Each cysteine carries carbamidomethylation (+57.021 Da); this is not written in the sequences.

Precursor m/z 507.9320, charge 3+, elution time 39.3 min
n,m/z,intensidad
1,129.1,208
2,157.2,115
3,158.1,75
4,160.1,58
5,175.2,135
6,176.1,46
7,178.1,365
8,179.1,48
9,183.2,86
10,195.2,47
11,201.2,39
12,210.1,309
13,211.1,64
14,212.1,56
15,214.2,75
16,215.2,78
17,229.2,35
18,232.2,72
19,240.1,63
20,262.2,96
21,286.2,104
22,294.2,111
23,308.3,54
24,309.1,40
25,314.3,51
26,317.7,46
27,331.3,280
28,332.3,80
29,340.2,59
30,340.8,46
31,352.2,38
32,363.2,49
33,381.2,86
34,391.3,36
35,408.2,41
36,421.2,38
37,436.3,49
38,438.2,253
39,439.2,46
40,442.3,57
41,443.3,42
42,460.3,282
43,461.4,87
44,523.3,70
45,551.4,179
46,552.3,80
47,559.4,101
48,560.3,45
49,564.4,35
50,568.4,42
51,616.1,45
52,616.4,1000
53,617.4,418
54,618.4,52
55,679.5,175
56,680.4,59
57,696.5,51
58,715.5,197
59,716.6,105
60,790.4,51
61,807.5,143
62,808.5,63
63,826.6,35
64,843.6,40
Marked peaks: 175.2 (y1), 232.2 (y2), 331.3 (y3), 460.3 (y4), 559.4 (y5), 616.4 (y6), 715.5 (y7), 843.6 (y8), 381.2 (b3), 438.2 (b4), 551.4 (b5), 679.5 (b6), 807.5 (b7), 157.2 (y1-H2O), 215.2 (y2-NH3), 314.3 (y3-NH3), 442.3 (y4-H2O), 363.2 (b3-H2O), 790.4 (b7-NH3), 439.2 (b4+i), 461.4 (y4+i), 552.3 (b5+i), 560.3 (y5+i), 617.4 (y6+i), 680.4 (b6+i), 716.6 (y7+i), 808.5 (b7+i)
Matches:
1) NEHGIQQVGVEVGR [0.99]
PTMs: none | Formula: C63H104N22O22 | Mass error: +3.0 ppm | Explained intensity: 60% | Bond coverage: 11 of 13 | Order not fixed by the main ion series: N1-H3

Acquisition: Protein cleavage by trypsin. Fragment ions were generated by HCD. Fragment masses are of low resolution, good to about 0.5 m/z.